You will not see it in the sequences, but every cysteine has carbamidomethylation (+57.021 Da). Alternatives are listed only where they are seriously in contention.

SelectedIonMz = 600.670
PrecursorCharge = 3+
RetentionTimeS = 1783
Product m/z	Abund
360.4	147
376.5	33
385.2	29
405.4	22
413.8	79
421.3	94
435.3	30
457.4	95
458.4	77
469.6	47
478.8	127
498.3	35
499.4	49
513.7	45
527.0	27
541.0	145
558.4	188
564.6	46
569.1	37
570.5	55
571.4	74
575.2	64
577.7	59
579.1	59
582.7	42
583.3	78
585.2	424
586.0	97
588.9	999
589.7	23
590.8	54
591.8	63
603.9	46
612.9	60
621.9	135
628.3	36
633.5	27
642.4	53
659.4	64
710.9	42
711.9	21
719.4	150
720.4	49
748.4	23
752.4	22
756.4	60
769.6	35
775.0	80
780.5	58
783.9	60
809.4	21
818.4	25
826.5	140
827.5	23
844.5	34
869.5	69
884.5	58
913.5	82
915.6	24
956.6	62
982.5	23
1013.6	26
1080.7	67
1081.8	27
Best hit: ASKVLEQLSGQTPVQSK
Conf.: almost certain
Modified residues: none
Matched intensity: 24%
Bond coverage: 8 of 16
Order not shown by the fragments: A1-L5, P13-K17
Peak assignments:
y5 558.4
y6 659.4
y8 844.5
b5 499.4
b6 628.3
b7 756.4
b8 869.5
b9 956.6
b9^2 478.8
b10 1013.6
b12^2 621.9
y8-H2O 826.5
y9-H2O 913.5
y9-H2O^2 457.4
b15-H2O^2 775.0

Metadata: Sample species: Saccharomyces cerevisiae. Experimental condition: material: whole cells; medium: SD medium pH 4.0 with arginine and lysine; time: 1 h; extract: SDS-PAGE gel slice, trypsin digest; silac mix: light untreated control and heavy 1 mM NaNO2. Proteolysis was carried out with trypsin. Tandem mass spectra were obtained on LTQ Orbitrap by means of CID fragmentation. Fragment masses are of low resolution, good to about 0.5 m/z.